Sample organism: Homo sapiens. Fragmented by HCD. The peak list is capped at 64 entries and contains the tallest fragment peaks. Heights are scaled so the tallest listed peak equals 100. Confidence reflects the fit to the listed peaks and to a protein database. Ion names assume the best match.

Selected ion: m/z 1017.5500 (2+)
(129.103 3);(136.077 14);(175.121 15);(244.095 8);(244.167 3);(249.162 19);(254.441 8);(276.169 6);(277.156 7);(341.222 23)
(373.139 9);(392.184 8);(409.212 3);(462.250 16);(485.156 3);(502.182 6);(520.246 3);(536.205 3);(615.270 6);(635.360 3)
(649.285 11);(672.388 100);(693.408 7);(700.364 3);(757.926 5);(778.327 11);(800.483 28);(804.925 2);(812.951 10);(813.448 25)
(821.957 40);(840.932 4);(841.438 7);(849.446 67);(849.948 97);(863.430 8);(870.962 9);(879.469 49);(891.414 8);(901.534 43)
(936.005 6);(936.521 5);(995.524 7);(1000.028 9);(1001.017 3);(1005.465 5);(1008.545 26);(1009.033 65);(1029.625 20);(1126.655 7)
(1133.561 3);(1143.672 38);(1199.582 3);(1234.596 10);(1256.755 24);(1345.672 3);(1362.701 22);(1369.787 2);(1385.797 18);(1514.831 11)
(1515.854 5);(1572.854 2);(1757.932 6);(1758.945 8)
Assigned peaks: 136.077 (imm(Y)), 175.121 (y1), 244.095 (int. DQ), 249.162 (a2), 276.169 (y2), 277.156 (b2), 373.139 (int. DQE), 392.184 (b3), 462.250 (y3), 502.182 (int. DQEE), 520.246 (b4), 649.285 (b5), 672.388 (y5), 693.408 (y11 2+), 757.926 (y12 2+), 778.327 (b6), 800.483 (y6), 812.951 (y13-H2O 2+), 813.448 (y13-NH3 2+), 821.957 (y13 2+), 870.962 (b14-H2O 2+), 879.469 (y14 2+), 891.414 (b7), 901.534 (y7), 936.005 (y15 2+), 1005.465 (b8), 1008.545 (precursor-H2O 2+), 1009.033 (precursor-NH3 2+), 1029.625 (y8), 1126.655 (y9-NH3), 1133.561 (b9), 1143.672 (y9), 1234.596 (b10), 1256.755 (y10), 1345.672 (b11-NH3), 1362.701 (b11), 1385.797 (y11), 1514.831 (y12), 1572.854 (b13), 1757.932 (y14), 1758.945 (y14 iso1)
Match: YIDQEELNKTKPIWTR
Assignment confidence: 0.90
Other possibilities: none close
Theoretical neutral mass: 2033.0582 Da | Mass error: +13.4 ppm | Share of listed intensity explained: 72% | Cleavages seen: 14 of 15 | Neutral mass: 2033.085 Da | Stretches of unproven order: P12-I13